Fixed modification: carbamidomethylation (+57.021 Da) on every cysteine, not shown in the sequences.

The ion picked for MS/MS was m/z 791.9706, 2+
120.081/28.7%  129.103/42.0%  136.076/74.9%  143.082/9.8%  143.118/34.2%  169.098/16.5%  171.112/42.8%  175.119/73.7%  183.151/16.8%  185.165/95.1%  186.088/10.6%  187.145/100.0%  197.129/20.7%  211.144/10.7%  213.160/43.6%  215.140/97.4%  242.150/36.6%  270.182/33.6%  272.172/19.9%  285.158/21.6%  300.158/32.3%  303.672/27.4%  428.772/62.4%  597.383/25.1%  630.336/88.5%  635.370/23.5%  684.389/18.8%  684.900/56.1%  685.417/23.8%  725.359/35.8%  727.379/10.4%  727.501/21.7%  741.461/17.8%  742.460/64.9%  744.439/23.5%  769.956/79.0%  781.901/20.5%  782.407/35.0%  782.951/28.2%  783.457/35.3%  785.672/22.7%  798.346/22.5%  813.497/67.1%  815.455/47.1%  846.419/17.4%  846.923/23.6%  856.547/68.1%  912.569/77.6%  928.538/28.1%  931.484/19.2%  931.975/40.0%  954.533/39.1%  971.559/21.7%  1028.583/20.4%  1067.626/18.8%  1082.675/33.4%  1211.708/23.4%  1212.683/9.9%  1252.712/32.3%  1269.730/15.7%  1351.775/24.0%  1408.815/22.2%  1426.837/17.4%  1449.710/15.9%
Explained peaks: y1 175.119, a2 187.145, b2-H2O 197.129, b2 215.140, IVG internal 270.182, VGQ internal 285.158, ELG internal 300.158, y7++ 428.772, y5-NH3 597.383, y11++ 635.370, y12++ 684.900, y6 727.501, p-H2O++ 782.951, p-NH3++ 783.457, y7 856.547, y8-NH3 954.533, y8 971.559, y9-NH3 1067.626, y10 1212.683, b12 1252.712, y11 1269.730, y12-NH3 1351.775, b13 1408.815
Proposed sequence: TIVGQLDELGLLRR, 99%
Mods: none
Monoisotopic mass: 1581.9202 Da
Precursor error: +4.0 ppm
Intensity explained: 39%
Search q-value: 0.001
Order not fixed by the main ion series: T1-I2, Q5-L6, L9-L12

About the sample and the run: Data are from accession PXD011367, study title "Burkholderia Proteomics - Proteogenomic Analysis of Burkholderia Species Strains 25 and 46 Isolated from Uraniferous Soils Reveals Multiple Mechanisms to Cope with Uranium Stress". Organism: Burkholderia sp. H5.7(2011). The sample: strain: SRS-46; genome: SAMN08567954; material: cells; treatment: untreated (no uranium); dose: 0 µM uranium; time: 1 day; medium: 4 M medium with 0.04% yeast extract. Digestion protease: trypsin. The instrument used was Q Exactive.